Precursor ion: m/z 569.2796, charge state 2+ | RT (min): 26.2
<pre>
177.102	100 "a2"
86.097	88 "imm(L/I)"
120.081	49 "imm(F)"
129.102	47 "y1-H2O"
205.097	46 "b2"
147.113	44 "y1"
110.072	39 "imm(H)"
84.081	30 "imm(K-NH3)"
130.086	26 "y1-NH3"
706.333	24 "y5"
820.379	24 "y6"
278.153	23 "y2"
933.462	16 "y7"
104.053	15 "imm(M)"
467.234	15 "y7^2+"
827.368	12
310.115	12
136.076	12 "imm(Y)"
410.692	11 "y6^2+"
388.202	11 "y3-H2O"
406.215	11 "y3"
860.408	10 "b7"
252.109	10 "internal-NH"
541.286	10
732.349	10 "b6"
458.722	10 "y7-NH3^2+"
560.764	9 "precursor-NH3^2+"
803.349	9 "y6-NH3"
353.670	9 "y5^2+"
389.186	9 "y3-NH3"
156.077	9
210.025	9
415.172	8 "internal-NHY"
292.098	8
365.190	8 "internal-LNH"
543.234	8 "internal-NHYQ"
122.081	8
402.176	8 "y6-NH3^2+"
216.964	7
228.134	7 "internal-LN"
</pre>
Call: GFLNHYQMK
Reliability: 0.99
PTMs: none | Bond coverage: 6 of 8 | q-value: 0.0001 | Measured neutral mass: 1136.545 Da | Cleavage: one end was not made by the enzyme | Residues whose order the peaks leave open: G1-F2, H5-Y6

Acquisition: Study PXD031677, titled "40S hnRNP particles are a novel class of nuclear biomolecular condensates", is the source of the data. The sample was taken from Homo sapiens. Proteins were subjected to digestion with trypsin.